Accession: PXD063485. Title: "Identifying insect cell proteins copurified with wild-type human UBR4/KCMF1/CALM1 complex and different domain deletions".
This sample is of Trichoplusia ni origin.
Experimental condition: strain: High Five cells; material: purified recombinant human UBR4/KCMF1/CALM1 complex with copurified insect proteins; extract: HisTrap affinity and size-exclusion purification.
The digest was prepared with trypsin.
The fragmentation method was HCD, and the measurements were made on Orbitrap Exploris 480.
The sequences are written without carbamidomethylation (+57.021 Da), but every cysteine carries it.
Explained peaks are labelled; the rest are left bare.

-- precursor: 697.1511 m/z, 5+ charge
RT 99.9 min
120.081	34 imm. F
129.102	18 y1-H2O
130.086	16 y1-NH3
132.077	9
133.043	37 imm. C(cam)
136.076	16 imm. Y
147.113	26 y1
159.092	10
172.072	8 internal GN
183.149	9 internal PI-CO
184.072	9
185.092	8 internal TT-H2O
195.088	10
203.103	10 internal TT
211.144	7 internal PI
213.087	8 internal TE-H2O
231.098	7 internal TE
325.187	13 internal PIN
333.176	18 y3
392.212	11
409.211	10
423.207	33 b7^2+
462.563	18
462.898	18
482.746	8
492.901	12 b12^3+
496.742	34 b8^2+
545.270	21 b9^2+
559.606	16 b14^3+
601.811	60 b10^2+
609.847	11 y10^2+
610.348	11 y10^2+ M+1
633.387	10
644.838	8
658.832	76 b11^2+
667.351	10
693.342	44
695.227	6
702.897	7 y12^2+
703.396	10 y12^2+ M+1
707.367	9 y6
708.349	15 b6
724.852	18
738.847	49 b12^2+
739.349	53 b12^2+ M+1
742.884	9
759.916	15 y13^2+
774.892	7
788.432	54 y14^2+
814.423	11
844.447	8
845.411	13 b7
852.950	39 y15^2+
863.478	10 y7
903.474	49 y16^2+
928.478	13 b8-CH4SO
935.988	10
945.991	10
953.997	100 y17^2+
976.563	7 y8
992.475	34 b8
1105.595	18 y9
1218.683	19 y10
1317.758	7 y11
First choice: M(ox)RAVYAHFPINCVTTEGNSVIEIRNFLGEK [0.99]
PTMs: oxidation on M1
Calculated monoisotopic mass: 3480.7282 Da
Precursor mass error: -2.6 ppm
Cleavages seen: 21 of 29
From protein: Large ribosomal subunit protein uL6 (LOC113497792, A0A7E5VYY3)
Residues: 90-119
Observed mass: 3480.719 Da
Stretches of unproven order: M1-A6, N25-L27, G28-E29